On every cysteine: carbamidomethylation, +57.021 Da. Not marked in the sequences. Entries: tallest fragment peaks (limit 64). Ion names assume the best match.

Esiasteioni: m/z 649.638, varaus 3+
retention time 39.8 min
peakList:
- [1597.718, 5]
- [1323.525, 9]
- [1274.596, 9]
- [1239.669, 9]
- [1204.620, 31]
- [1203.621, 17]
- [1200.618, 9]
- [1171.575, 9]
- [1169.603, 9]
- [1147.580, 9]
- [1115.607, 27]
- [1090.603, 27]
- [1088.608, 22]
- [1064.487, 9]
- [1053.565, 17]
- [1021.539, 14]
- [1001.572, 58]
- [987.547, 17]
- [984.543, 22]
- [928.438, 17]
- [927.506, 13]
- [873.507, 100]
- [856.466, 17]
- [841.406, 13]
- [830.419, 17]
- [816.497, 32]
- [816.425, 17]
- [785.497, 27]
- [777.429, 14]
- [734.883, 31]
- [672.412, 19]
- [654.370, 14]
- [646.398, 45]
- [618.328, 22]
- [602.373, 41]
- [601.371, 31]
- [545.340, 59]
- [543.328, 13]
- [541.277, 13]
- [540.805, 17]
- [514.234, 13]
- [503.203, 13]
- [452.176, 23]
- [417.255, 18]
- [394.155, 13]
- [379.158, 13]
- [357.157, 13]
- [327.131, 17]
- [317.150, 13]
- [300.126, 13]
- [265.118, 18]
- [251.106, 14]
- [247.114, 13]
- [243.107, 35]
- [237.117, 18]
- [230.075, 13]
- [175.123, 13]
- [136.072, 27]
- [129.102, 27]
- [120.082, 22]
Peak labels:
- 417.26: y3+ +KNR
- 601.37: y5+ +AI
- 672.41: y6+ +A
- 785.50: y7+ +L
- 987.55: y9+ +SD
- 1088.61: y10+ +T
- 1203.62: y11+ +D
Possible peptides:
#1 SDGGYTYDTSDLAAIKNR - 90%
Mods: none
Elemental formula: C82H127N23O32
Cleavages seen: 7 of 17
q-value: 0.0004
Precursor neutral mass: 1945.892 Da
Residues the ladder does not order: S1-Y7, S10-D11, A14-I15, K16-R18

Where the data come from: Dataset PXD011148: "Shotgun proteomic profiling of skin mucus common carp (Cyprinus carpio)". Source species: Cyprinus carpio. Digestion was done with trypsin. Mass spectrometer used: TripleTOF 5600.